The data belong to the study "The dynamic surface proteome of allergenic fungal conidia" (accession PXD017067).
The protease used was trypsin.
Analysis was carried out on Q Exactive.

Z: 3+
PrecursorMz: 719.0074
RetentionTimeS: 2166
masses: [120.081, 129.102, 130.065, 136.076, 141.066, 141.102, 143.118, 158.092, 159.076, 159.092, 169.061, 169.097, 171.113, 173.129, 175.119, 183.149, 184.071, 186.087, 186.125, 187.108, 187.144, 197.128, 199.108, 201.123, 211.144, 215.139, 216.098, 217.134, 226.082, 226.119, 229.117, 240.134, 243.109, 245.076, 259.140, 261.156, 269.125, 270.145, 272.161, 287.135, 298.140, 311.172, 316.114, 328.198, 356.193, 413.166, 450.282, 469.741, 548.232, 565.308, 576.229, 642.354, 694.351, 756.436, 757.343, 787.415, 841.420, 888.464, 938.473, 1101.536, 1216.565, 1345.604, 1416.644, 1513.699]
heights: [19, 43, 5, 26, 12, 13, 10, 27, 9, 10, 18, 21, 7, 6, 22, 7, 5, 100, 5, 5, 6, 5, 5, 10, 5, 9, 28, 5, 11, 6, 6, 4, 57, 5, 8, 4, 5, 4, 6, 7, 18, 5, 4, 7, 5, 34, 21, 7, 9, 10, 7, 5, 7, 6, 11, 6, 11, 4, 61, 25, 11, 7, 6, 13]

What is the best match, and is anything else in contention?
NAGITGGAPAEDYPFEDFKR
Estimated confidence: 0.99

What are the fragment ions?
mz,ion
186.087,b2
938.473,y7
243.109,b3
413.166,int PAED
216.098,int TGG
158.092,a2
136.076,imm Y
1101.536,y8
175.119,y1
169.097,int AP
450.282,y3
120.081,imm F
169.061,b2-17
298.140,int PAE
141.102,int AP-28
1513.699,y12
141.066,int TG-18
1216.565,y9
841.420,y6
226.082,b3-17
565.308,y4
143.118,int GI-28
159.076,int TG
215.139,int IT
694.351,y5
287.135,int TGGA
1345.604,y10
469.741,y7^2+
328.198,a4
576.229,int PAEDY
171.113,int GI
226.119,int GAP
187.144,int IT-28
1416.644,y11
272.161,int GIT
356.193,b4
197.128,int IT-18
217.134,y3-17^2+
245.076,int ED
240.134,int APA
316.114,int AED

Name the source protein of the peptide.
D-arabinitol 2-dehydrogenase [ribulose-forming] (CC77DRAFT_32844, A0A177E497, Alternaria alternata), residues 133 to 152 (other genes whose proteins hold it: 1).

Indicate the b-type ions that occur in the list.
b2, b3 and b4.

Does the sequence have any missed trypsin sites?
1 skipped, after K19.